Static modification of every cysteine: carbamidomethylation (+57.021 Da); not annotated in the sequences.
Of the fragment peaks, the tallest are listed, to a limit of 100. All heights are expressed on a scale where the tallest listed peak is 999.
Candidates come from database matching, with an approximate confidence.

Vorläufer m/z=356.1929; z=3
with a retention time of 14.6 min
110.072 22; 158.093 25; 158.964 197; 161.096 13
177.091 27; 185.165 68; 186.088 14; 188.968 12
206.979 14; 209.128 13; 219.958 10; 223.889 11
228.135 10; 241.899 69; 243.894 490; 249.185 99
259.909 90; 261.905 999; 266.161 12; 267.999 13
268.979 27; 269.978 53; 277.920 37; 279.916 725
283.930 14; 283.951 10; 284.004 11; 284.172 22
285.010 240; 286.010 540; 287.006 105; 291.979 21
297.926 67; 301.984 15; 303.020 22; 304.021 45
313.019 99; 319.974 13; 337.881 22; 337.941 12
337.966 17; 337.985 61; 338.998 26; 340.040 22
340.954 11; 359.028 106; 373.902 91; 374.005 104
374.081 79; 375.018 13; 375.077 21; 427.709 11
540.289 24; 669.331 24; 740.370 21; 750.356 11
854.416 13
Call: VINAENAAHK
Conf.: probable
PTMs: none; Formula: C45H75N15O15; Calculated mass: 1065.5567 Da; Explained intensity: 4%; Bonds covered: 5 of 9; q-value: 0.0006; Precursor neutral mass: 1065.557 Da
Ion assignments: 284.172 is y(2) +HK; 540.289 is y(5) +NAA; 669.331 is y(6) +E; 740.370 is y(7) +A; 854.416 is y(8) +N; 427.709 is y(8)++; 266.161 is y(2)-H2O; 185.165 is a(2); 110.072 is imm. H

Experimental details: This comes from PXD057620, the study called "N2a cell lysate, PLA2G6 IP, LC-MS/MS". The origin of the sample is Mus musculus. N2a lysate (1% NP-40) immunoprecipitated with anti-PLA2G6 or IgG on protein G beads; in-gel trypsin digestion; EASY nLC-1200 with 60 min gradient; Q Exactive HF-X, DDA top-20 HCD; Proteome Discoverer search. Recorded for this sample: strain: N2a; material: cell lysate; treatment: IgG control pull-down; medium: DMEM with 10% fetal bovine serum; extract: co-immunoprecipitation, in-gel trypsin digest. Digest: trypsin. The spectra were recorded with HCD fragmentation.